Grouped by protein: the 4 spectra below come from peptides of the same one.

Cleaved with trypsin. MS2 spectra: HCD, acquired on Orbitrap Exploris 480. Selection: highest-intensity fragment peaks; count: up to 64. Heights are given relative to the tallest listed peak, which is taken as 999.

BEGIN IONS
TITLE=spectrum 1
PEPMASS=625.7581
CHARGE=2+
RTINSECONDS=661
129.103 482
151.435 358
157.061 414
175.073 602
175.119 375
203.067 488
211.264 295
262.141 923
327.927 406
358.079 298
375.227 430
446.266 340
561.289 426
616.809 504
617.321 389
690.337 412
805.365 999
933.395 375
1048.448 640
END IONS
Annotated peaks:
262.141 → y(2) +N[Deamidated]K
375.227 → y(3) +I
446.266 → y(4) +A
561.289 → y(5) +D
690.337 → y(6) +E
805.365 → y(7) +D
1048.448 → y(9) +DQ
203.067 → b(2) +SD
129.103 → y(1)-H2O
175.073 → a(2)
Best candidate: SDDQDEDAIN[Deamidated]K
Confidence: very strong, 99%
Not ruled out: none in contention

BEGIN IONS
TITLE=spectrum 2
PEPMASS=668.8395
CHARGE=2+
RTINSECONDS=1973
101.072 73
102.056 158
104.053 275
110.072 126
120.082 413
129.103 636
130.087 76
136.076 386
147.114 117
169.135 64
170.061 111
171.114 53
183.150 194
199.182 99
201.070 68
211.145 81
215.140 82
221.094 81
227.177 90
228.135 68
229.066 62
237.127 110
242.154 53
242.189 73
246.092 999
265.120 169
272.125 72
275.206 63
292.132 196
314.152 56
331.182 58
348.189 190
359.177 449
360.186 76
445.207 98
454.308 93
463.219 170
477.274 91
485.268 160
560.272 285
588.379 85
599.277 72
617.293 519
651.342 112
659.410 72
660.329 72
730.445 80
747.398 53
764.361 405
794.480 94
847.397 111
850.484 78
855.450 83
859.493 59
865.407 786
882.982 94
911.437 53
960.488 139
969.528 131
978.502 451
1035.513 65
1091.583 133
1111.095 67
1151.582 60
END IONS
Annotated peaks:
147.114 → y(1) +K
348.189 → y(4) +GSG
463.219 → y(5) +N[Deamidated]
560.272 → y(6) +P
617.293 → y(7) +G
764.361 → y(8) +F
865.407 → y(9) +T
978.502 → y(10) +L
1091.583 → y(11) +I
246.092 → b(2) +MN
359.177 → b(3) +I
129.103 → y(1)-H2O
130.087 → y(1)-NH3
445.207 → y(5)-H2O
272.125 → y(6)-NH3 2+
599.277 → y(7)-H2O
847.397 → y(9)-H2O
960.488 → y(10)-H2O
229.066 → b(2)-NH3
331.182 → a(3)
660.329 → p-NH3 2+
199.182 → int(IL-CO)
215.140 → int(LT)
227.177 → int(IL)
228.135 → int(NI)
104.053 → Imm-M
120.082 → Imm-F
Best candidate: MNILTFGPN[Deamidated]GSGK
Confidence: very strong, 98%
Not ruled out: none in contention

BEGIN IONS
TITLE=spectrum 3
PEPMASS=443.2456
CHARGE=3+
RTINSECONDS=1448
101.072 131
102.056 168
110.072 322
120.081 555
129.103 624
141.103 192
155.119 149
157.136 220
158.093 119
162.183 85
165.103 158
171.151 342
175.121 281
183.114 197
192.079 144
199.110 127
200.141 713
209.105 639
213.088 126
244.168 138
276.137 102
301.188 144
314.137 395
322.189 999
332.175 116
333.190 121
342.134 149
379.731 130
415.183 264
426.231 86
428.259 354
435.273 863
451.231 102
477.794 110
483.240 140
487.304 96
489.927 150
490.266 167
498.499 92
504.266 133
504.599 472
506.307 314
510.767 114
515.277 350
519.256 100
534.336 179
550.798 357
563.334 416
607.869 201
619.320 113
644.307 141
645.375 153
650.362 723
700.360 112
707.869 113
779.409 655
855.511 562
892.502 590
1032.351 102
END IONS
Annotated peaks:
175.121 → y(1) +R
322.189 → y(2) +F
435.273 → y(3) +I
506.307 → y(4) +A
563.334 → y(5) +G
650.362 → y(6) +S
779.409 → y(7) +E
892.502 → y(8) +I
515.277 → y(9) 2+ +H
550.798 → y(10) 2+ +A
158.093 → y(1)-NH3
200.141 → a(2)
209.105 → int(AH)
451.231 → int(AHIE)
102.056 → Imm-E
110.072 → Imm-H
120.081 → Imm-F
Best candidate: NLAHIESGAIFR
Confidence: very strong, 99%
Not ruled out: none in contention

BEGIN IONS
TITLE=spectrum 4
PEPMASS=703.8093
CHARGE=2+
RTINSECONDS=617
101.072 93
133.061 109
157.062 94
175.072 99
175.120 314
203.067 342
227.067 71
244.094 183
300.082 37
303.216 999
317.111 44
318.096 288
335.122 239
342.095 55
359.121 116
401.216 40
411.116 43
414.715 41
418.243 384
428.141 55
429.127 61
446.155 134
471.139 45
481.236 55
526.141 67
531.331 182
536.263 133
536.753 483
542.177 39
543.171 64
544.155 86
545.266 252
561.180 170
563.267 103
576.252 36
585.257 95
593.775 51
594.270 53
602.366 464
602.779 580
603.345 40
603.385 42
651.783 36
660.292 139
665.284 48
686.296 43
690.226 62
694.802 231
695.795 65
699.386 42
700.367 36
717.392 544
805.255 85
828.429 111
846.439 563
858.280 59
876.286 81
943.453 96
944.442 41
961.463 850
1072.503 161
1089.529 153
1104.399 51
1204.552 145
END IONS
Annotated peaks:
175.120 → y(1) +R
303.216 → y(2) +K
418.243 → y(3) +N[Deamidated]
531.331 → y(4) +I
602.366 → y(5) +A
717.392 → y(6) +D
846.439 → y(7) +E
961.463 → y(8) +D
481.236 → y(8) 2+
1089.529 → y(9) +Q
545.266 → y(9) 2+
1204.552 → y(10) +D
602.779 → y(10) 2+
660.292 → y(11) 2+ +D
203.067 → b(2) +SD
318.096 → b(3) +D
446.155 → b(4) +Q
561.180 → b(5) +D
690.226 → b(6) +E
805.255 → b(7) +D
876.286 → b(8) +A
1104.399 → b(10) +IN[Deamidated]
401.216 → y(3)-NH3
699.386 → y(6)-H2O
700.367 → y(6)-NH3
828.429 → y(7)-H2O
414.715 → y(7)-H2O 2+
943.453 → y(8)-H2O
944.442 → y(8)-NH3
1072.503 → y(9)-NH3
536.263 → y(9)-H2O 2+
536.753 → y(9)-NH3 2+
593.775 → y(10)-H2O 2+
594.270 → y(10)-NH3 2+
651.783 → y(11)-NH3 2+
300.082 → b(3)-H2O
428.141 → b(4)-H2O
429.127 → b(4)-NH3
543.171 → b(5)-H2O
544.155 → b(5)-NH3
858.280 → b(8)-H2O
175.072 → a(2)
694.802 → p-H2O 2+
244.094 → int(DQ)
359.121 → int(DDQ)
101.072 → Imm-Q
Best candidate: SDDQDEDAIN[Deamidated]KR
Confidence: very strong, 99%
Not ruled out: none in contention

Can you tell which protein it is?
Adenylate kinase (adk, A0A4P6I2T3, Solidesulfovibrio carbinolicus).

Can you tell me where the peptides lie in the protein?
MNILTFGPNGSGK (1-13), NLAHIESGAIFR (25-36), SDDQDEDAINK (162-172), SDDQDEDAINKR (162-173).

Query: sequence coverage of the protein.
Sequence coverage: 37/223 residues, 17%.